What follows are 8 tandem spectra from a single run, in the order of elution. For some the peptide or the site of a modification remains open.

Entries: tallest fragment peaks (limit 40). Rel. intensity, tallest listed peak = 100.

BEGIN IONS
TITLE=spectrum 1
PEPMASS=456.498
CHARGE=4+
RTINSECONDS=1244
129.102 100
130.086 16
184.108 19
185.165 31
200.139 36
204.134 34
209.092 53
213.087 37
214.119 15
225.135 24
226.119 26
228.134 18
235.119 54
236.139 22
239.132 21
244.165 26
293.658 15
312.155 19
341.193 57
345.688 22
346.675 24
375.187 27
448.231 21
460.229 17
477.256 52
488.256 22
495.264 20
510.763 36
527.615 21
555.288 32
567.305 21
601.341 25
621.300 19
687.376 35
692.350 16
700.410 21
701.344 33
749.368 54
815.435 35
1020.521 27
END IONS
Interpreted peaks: no ion series assigned
Top hit: not identified

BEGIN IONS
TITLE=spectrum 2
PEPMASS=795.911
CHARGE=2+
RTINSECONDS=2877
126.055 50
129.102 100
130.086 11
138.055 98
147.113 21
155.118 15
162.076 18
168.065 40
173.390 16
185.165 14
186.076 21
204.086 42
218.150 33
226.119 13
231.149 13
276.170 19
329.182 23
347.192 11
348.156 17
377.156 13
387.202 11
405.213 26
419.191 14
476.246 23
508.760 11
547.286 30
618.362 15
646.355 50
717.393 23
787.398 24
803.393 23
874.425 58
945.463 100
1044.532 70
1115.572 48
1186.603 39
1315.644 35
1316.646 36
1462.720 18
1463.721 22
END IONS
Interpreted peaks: [(147.113, "y1+ +K"), (218.150, "y2+ +A"), (646.355, "y6+"), (945.463, "b9+"), (129.102, "y1-H2O+"), (130.086, "y1-NH3+"), (185.165, "a2+"), (787.398, "p-NH3++"), (329.182, "internal EAK")]
Top hit: IVINM(+31.99)GVGEAKDNAK
Estimated confidence: low, 40%
Alternative assignments: none of these (low, 60%)

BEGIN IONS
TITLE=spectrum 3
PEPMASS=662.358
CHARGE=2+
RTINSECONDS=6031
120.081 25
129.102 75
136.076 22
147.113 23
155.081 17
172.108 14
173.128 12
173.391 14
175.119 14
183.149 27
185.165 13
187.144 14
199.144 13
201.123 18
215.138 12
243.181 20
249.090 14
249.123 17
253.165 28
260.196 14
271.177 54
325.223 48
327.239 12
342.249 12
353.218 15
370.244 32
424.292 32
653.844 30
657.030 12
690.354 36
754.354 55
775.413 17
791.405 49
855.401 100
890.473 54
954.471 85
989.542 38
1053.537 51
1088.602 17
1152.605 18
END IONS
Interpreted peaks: [(175.119, "y1+ +R"), (754.354, "y6+"), (855.401, "y7+ +T"), (954.471, "y8+ +V"), (1053.537, "y9+ +V"), (1152.605, "y10+ +V"), (172.108, "b1+ +(+43.01)-K"), (271.177, "b2+ +V"), (370.244, "b3+ +V"), (690.354, "y6-CH4SO+"), (791.405, "y7-CH4SO+"), (890.473, "y8-CH4SO+"), (989.542, "y9-CH4SO+"), (1088.602, "y10-CH4SO+"), (253.165, "b2-H2O+"), (353.218, "b3-NH3+"), (243.181, "a2+"), (342.249, "a3+"), (653.844, "p-NH3++"), (173.128, "internal VT-CO"), (199.144, "internal VV"), (201.123, "internal VT"), (120.081, "immonium F")]
Top hit: (+43.01)-KVVVTGVEM(+15.99)FR
Estimated confidence: fairly high, 90%

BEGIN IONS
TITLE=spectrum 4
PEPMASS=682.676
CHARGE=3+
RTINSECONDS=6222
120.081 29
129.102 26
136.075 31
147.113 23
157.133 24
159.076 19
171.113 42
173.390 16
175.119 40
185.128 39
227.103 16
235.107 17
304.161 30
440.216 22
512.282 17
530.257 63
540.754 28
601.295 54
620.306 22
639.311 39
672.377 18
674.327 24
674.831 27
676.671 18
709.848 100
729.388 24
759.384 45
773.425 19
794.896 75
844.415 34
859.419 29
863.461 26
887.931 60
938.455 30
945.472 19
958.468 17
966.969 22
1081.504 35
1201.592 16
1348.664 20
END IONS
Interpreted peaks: [(175.119, "y1+ +R"), (304.161, "y2+ +E"), (530.257, "y4+ +PE"), (601.295, "y5+ +A"), (729.388, "y6+ +K"), (844.415, "y7+ +D"), (674.327, "y11++"), (171.113, "b2+ +VA"), (1201.592, "b12+"), (120.081, "immonium F"), (674.831, "y11++ M+1")]
Top hit: VAGNAAVDFENIDKAPEER with an M+1 precursor
Estimated confidence: fairly high, 85%
Alternative assignments: VAGN(+0.98)AAVDFENIDKAPEER (very low, 5%)
A deamidated peptide is hard to tell from a heavier isotope of the unmodified one.

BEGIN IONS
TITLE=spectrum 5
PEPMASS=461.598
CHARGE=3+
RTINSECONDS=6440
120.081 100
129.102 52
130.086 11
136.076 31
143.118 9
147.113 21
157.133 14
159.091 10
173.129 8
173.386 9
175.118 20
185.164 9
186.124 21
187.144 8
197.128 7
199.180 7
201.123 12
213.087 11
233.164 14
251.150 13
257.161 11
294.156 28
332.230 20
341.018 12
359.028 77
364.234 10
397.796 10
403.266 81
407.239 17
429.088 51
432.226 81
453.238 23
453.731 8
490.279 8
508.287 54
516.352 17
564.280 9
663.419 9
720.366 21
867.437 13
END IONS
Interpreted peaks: [(147.113, "y1+ +K"), (332.230, "y3+ +GK"), (403.266, "y4+ +A"), (516.352, "y5+ +I"), (663.419, "y6+ +F"), (294.156, "b2+ +(+43.01)-IH"), (407.239, "b3+ +L"), (508.287, "b4+ +T"), (720.366, "b6+ +PD"), (867.437, "b7+ +F"), (130.086, "y1-NH3+"), (490.279, "b4-H2O+"), (129.102, "a1+"), (186.124, "internal GK"), (213.087, "internal PD"), (251.150, "internal HL"), (257.161, "internal AGK"), (120.081, "immonium F")]
Top hit: (+43.01)-IHLTPDFIAGKK
Estimated confidence: fairly high, 85%
Alternative assignments: none of these (very low, 15%)

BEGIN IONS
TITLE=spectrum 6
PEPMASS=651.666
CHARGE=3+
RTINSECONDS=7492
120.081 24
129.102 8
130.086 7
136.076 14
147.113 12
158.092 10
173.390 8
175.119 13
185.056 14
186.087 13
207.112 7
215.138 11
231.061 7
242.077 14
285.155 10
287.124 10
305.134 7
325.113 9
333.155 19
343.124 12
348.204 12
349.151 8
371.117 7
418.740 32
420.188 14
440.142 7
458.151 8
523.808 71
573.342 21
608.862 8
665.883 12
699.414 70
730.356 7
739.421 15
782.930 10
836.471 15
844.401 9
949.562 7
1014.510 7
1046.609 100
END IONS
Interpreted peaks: [(175.119, "y1+ +R"), (699.414, "y6+"), (836.471, "y7+ +H"), (418.740, "y7++"), (949.562, "y8+ +L"), (1046.609, "y9+ +P"), (523.808, "y9++"), (573.342, "y10++ +V"), (608.862, "y11++ +A"), (665.883, "y12++ +N"), (739.421, "y13++ +F"), (782.930, "y14++ +S"), (158.092, "y1-NH3+"), (185.056, "b2-H2O+"), (242.077, "b3-H2O+"), (371.117, "b4-H2O+"), (458.151, "b5-H2O+"), (186.087, "internal NA"), (285.155, "internal NAV"), (333.155, "internal FNA"), (348.204, "internal PLH"), (349.151, "internal SFN"), (420.188, "internal SFNA"), (120.081, "immonium F")]
Top hit: DSGT(+27.99)SFNAVPLHPNTVLR
Estimated confidence: low, 45%
Alternative assignments: DS(+27.99)GTSFNAVPLHPNTVLR (very low, 20%); (+27.99)-DSGTSFNAVPLHPNTVLR (very low, 10%); DSGTS(+27.99)FNAVPLHPNTVLR (very low, 5%)
These differ only in where the modification sits.

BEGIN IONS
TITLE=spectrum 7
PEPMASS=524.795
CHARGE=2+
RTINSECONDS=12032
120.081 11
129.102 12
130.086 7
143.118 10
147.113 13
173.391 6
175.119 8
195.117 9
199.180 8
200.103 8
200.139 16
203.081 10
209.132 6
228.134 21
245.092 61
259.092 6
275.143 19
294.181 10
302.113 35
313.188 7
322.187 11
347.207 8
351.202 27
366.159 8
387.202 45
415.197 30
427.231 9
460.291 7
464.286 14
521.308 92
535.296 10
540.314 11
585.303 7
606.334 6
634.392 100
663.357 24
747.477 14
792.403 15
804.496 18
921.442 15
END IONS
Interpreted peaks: [(147.113, "y1+ +K"), (294.181, "y2+ +F"), (351.202, "y3+ +G"), (464.286, "y4+ +L"), (521.308, "y5+ +G"), (634.392, "y6+ +L"), (747.477, "y7+ +I"), (804.496, "y8+ +G"), (245.092, "b2+ +FD(-18.01)"), (302.113, "b3+ +G"), (415.197, "b4+ +I"), (585.303, "b6+ +LG"), (129.102, "y1-H2O+"), (130.086, "y1-NH3+"), (387.202, "a4+"), (228.134, "internal GLG"), (120.081, "immonium F")]
Top hit: FD(-18.01)GILGLGFK
Estimated confidence: fairly high, 85%
Alternative assignments: none of these (very low, 15%)

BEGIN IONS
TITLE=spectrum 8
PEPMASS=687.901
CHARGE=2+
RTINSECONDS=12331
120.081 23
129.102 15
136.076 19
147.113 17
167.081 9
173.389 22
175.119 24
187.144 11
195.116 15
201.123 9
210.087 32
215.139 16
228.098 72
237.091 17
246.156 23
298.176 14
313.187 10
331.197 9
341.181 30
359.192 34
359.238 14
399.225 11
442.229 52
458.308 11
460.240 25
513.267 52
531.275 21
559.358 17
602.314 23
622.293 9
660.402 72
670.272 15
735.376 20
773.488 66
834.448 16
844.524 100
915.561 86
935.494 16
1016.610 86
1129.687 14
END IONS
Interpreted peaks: [(175.119, "y1+ +R"), (246.156, "y2+ +A"), (359.238, "y3+ +L"), (458.308, "y4+ +V"), (559.358, "y5+ +T"), (660.402, "y6+ +T"), (773.488, "y7+ +I"), (844.524, "y8+ +A"), (915.561, "y9+ +A"), (1016.610, "y10+ +T"), (1129.687, "y11+ +L"), (359.192, "b3+ +(+43.01)-TTL"), (460.240, "b4+ +T"), (531.275, "b5+ +A"), (602.314, "b6+ +A"), (228.098, "b2-H2O+"), (341.181, "b3-H2O+"), (442.229, "b4-H2O+"), (513.267, "b5-H2O+"), (331.197, "a3+"), (187.144, "internal TL-CO"), (201.123, "internal TV"), (215.139, "internal TL")]
Top hit: (+43.01)-TTLTAAITTVLAR
Estimated confidence: fairly high, 90%

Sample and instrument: Label-free metaproteomics of stool microbes from healthy volunteers and ulcerative colitis patients, run in parallel with 16S rRNA sequencing, to find proteins differing between the groups. A subset of samples was also enriched with a biotinylated fluorophosphonate probe to profile active serine hydrolases. Sample conditions: organism: human gut microbiota; material: fecal microbes (stool). The peptides come from proteins digested with trypsin. Instrument: Orbitrap Fusion; fragmentation: HCD.